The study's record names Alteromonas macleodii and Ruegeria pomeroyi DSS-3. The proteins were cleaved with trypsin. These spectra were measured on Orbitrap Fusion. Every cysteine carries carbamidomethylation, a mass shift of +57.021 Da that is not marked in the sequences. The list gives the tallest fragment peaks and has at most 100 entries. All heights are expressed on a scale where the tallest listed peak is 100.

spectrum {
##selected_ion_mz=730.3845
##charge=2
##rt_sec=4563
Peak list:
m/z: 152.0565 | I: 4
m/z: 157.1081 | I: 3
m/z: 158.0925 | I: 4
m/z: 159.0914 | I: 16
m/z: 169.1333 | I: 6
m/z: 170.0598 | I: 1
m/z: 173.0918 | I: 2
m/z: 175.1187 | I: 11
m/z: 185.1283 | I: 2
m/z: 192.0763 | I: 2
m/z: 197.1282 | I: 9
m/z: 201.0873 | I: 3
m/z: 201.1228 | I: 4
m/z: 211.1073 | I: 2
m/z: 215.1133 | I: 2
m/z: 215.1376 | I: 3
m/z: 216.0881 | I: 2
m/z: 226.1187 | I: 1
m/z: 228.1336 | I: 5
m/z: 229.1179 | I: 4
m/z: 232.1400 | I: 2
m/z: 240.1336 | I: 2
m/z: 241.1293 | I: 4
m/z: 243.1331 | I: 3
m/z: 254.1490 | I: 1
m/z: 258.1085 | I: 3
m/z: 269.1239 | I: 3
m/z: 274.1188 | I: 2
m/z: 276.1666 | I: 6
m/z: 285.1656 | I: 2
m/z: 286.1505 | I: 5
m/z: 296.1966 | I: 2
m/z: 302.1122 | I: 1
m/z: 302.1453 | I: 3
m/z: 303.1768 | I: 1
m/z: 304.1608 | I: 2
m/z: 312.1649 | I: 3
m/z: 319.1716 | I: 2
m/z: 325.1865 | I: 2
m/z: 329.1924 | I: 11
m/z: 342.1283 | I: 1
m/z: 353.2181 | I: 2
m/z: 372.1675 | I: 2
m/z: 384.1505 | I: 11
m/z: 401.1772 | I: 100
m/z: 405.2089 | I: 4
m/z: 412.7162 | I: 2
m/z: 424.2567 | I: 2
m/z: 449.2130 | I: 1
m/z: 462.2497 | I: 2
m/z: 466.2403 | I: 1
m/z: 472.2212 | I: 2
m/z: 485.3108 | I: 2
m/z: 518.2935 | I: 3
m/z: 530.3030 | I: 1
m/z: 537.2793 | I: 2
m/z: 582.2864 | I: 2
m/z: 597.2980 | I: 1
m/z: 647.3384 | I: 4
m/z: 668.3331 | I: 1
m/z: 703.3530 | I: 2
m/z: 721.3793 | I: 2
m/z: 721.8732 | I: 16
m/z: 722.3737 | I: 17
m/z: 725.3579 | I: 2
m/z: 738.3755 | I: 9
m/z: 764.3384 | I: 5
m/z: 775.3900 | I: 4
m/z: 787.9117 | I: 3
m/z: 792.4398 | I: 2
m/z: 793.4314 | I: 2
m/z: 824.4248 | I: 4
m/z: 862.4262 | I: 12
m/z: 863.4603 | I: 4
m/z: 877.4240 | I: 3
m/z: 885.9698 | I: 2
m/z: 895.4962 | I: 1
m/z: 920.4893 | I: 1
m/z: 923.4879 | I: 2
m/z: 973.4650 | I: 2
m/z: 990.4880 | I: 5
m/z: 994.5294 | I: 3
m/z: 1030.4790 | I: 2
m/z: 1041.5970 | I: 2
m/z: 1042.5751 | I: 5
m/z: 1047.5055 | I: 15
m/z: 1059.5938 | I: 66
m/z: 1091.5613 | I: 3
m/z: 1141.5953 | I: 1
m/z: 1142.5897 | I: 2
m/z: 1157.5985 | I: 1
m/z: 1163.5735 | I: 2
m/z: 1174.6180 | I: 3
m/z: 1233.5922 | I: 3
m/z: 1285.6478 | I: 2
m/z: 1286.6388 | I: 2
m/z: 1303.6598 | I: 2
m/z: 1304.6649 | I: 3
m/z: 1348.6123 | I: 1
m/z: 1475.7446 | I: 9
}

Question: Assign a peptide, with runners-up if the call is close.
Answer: REDPVAGVVAFSGR
Chance of being right: 0.99
Alternative assignments: none close

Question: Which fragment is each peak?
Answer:
y1-H2O+ 157.1081
y1-NH3+ 158.0925
internal-PV-CO 169.1333
y1+ 175.1187
internal-PV 197.1282
y2-NH3+ 215.1133
internal-VAG 228.1336
y2+ 232.1400
b2-NH3+ 269.1239
b2+ 286.1505
y3-NH3+ 302.1453
y3+ 319.1716
internal-PVAG 325.1865
internal-EDP 342.1283
b3-NH3+ 384.1505
b3+ 401.1772
b8++ 412.7162
internal-PVAGV 424.2567
y4-NH3+ 449.2130
b9++ 462.2497
y4+ 466.2403
y11++ 530.3030
y5+ 537.2793
b5+ 597.2980
b6+ 668.3331
parent-H2O++ 721.3793
parent-NH3++ 721.8732
parent-NH3++ iso1 722.3737
b7+ 725.3579
y8+ 792.4398
b8+ 824.4248
a9+ 895.4962
b9+ 923.4879
b10+ 994.5294
y11-NH3+ 1042.5751
y11+ 1059.5938
b11+ 1141.5953
b11+ iso1 1142.5897
y12-NH3+ 1157.5985
y12+ 1174.6180
b13+ 1285.6478
y13-NH3+ 1286.6388
y13+ 1303.6598
y13+ iso1 1304.6649

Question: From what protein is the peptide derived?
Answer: Phospholipase/carboxylesterase family protein (SPO2126, Q5LRK1, Ruegeria pomeroyi), residues 130 to 143.

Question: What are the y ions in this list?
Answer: y1, y2, y3, y4, y5, y8, y11, y12 and y13.

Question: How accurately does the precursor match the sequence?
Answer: With a calculated m/z of 730.3862, the error comes to -2.4 ppm.

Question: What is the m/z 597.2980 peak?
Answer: The signal at m/z 597.2980 is annotated b5+: the first 5 residues (REDPV), charge 1+.